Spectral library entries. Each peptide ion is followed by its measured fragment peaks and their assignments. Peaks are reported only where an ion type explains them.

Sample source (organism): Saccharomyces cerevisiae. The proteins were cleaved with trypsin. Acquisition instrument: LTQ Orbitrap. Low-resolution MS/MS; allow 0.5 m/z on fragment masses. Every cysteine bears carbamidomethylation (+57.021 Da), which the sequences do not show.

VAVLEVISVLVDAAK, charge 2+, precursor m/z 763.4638
404.27 (100) = y4
405.34 (15) = y4 isotope
503.37 (41) = y5
611.18 (22) = b6
616.31 (31) = y6
715.45 (30) = y7
724.44 (23) = b7
793.39 (11) = b8-H2O
802.37 (39) = y8
803.41 (8) = y8 isotope
811.25 (11) = b8
910.52 (9) = b9
915.55 (27) = y9
1014.49 (14) = y10
1023.58 (30) = b10
1122.50 (41) = b11
1143.67 (11) = y11
1237.55 (16) = b12
1238.43 (7) = b12 isotope
1308.66 (6) = b13
1379.56 (9) = b14
Probability correct: 0.99

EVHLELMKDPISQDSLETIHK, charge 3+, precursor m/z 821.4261
348.20 (17) = b3-H2O
498.46 (12) = y4
579.51 (30) = y10^2+
608.37 (14) = b5
653.66 (12) = b11^2+
684.40 (70) = y12^2+
703.33 (28) = b6-H2O
721.49 (14) = b6
742.12 (27) = y13^2+
745.70 (100) = y19^3+
806.14 (46) = y14^2+
834.46 (18) = b7-H2O
852.49 (20) = b7
871.72 (45) = y15^2+
909.73 (11) = b16-H2O^2+
928.00 (31) = y16^2+
942.51 (28) = y8
973.91 (11) = b17-H2O^2+
983.41 (31) = b17^2+ or y17-H2O^2+
992.89 (80) = y17^2+
1049.34 (65) = y18^2+
1070.68 (11) = y9
1077.48 (32) = b9-H2O
1090.47 (11) = b19^2+
1095.59 (22) = b9
1096.43 (12) = b9 isotope
1157.62 (59) = y10
1367.76 (13) = y12
Probability correct: 0.99

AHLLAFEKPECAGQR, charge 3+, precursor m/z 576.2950
209.16 (11) = b2
322.28 (16) = b3
409.45 (9) = y7^2+
435.23 (3) = b4
473.45 (5) = y8^2+
506.25 (7) = b5
537.79 (4) = y9^2+
591.30 (5) = y5
611.35 (15) = y10^2+
646.81 (27) = y11^2+
653.38 (4) = b6
703.41 (46) = y12^2+
760.10 (100) = y13^2+
782.46 (7) = b7
817.40 (22) = y7
818.36 (4) = y7 isotope
945.58 (2) = y8
Probability correct: 0.99